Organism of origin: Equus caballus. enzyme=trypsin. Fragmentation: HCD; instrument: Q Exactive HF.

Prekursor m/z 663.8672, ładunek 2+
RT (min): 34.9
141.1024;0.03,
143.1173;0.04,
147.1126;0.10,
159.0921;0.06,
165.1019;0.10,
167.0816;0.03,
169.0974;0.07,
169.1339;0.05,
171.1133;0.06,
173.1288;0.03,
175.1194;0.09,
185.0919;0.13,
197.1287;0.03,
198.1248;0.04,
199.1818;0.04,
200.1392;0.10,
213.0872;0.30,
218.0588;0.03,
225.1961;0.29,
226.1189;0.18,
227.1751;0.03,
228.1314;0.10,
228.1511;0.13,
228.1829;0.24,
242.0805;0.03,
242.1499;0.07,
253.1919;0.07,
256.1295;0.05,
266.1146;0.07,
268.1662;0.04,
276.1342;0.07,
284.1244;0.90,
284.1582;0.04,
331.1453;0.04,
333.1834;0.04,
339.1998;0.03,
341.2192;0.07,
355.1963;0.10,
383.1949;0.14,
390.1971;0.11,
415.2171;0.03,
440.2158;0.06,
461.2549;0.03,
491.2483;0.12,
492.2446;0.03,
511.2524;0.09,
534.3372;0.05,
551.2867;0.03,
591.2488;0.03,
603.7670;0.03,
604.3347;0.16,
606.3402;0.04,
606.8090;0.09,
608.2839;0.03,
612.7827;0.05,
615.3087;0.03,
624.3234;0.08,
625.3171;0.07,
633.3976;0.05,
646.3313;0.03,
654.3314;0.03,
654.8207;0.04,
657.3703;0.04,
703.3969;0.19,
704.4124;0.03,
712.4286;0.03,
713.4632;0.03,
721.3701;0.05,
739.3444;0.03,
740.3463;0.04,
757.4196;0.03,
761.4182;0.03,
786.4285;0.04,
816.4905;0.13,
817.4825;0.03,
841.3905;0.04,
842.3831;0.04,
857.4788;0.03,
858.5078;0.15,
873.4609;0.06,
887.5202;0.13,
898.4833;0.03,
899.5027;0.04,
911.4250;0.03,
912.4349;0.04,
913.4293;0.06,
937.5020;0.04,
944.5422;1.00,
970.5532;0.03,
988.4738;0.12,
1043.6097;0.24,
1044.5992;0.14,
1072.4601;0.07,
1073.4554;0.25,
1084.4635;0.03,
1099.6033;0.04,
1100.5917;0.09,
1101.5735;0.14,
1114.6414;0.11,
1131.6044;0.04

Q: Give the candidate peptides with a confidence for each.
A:
- DPAVGAIVLTGGEK 0.99

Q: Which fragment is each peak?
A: 141.1024 is internal PA-CO; 143.1173 is internal AV-CO; 147.1126 is y_1; 169.0974 is internal PA; 171.1133 is internal AV; 185.0919 is a_2; 213.0872 is b_2; 242.1499 is internal GAI; 256.1295 is a_3; 266.1146 is b_3-H2O; 268.1662 is internal PAV; 284.1244 is b_3; 333.1834 is y_3; 341.2192 is internal VGAI; 355.1963 is a_4; 383.1949 is b_4; 390.1971 is y_4; 440.2158 is b_5; 491.2483 is y_5; 511.2524 is b_6; 604.3347 is y_6; 624.3234 is b_7; 703.3969 is y_7; 816.4905 is y_8; 887.5202 is y_9; 944.5422 is y_10; 1043.6097 is y_11; 1114.6414 is y_12

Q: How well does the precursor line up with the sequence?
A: We calculate m/z 663.8668, so the error is +0.6 ppm.

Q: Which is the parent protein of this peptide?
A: Enoyl-CoA hydratase, mitochondrial (ECHS1, A0A9L0TSX4), residues 79 to 92.

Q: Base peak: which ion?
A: Peak m/z 944.5422 -> y_10: the last 10 residues (GAIVLTGGEK), charge 1+.